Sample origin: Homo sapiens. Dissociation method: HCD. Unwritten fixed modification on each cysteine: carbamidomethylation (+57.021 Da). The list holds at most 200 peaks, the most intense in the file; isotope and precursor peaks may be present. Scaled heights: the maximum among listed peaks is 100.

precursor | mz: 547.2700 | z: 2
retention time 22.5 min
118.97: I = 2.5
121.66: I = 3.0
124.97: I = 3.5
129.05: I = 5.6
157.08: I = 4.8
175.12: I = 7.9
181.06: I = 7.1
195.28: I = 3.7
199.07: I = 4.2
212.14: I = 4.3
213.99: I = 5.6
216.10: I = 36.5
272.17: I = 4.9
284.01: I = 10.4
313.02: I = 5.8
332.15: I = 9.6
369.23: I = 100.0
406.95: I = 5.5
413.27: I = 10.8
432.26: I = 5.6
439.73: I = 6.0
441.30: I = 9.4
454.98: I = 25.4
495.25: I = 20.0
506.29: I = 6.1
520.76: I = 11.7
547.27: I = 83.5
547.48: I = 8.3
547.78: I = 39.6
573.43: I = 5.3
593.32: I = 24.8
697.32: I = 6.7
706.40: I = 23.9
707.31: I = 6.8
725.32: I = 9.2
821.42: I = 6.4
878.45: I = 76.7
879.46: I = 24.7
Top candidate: SQGDLSHPPR
Est. probability: 90%
Chemical formula: C45H72N16O16
Monoisotopic mass: 1092.5312 Da
Bond coverage: 8 of 9
Source protein: PHD finger protein 23 (PHF23, Q9BUL5)
Residues: 170-179
Taxon: Homo sapiens
Annotation: [(175.12, "y1"), (199.07, "b2-NH3"), (216.10, "b2"), (272.17, "y2"), (369.23, "y3"), (439.73, "y8++"), (495.25, "y9-NH3++"), (506.29, "y4"), (547.27, "precursor++"), (547.78, "precursor++ iso1"), (593.32, "y5"), (706.40, "y6"), (707.31, "b7-H2O"), (725.32, "b7"), (821.42, "y7"), (878.45, "y8"), (879.46, "y8 iso1")]